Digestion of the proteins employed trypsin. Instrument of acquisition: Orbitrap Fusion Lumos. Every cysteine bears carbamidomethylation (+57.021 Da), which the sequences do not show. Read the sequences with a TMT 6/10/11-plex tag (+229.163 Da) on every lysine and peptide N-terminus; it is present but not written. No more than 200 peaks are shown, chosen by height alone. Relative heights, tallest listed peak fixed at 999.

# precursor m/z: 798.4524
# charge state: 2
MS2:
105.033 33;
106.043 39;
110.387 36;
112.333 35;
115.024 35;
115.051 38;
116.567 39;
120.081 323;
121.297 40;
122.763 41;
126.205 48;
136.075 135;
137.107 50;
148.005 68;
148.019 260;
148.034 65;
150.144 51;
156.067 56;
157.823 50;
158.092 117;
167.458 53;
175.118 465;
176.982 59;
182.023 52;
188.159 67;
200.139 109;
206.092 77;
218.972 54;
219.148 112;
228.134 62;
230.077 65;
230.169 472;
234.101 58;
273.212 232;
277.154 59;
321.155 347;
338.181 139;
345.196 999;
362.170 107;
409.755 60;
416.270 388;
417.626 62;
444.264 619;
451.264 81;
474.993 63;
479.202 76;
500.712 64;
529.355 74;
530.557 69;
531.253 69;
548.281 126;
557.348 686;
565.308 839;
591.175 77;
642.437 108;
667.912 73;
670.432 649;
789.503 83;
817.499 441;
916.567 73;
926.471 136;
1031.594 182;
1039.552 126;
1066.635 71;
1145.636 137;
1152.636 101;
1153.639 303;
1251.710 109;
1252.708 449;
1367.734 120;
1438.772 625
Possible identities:
* DVLLFVDNIYR, probability 99%
Theoretical neutral mass: 1594.8922 Da
Precursor mass error: -1.2 ppm
Observed mass: 1594.890 Da
Ions assigned: 120.08 [imm(F)], 136.08 [imm(Y)], 158.09 [y1-NH3], 175.12 [y1], 200.14 [int. NI-CO], 228.13 [int. NI], 230.08 [int. DN], 230.17 [whole tag], 277.15 [int. IY], 321.16 [y2-NH3], 338.18 [y2], 345.20 [b1], 362.17 [int. FVD], 416.27 [a2], 444.26 [b2], 451.26 [y3], 529.36 [a3], 548.28 [y4-NH3], 557.35 [b3], 565.31 [y4], 642.44 [a4], 670.43 [b4], 789.50 [a5], 817.50 [b5], 916.57 [b6], 926.47 [y7], 1031.59 [b7], 1039.55 [y8], 1145.64 [b8], 1152.64 [y9], 1251.71 [y10]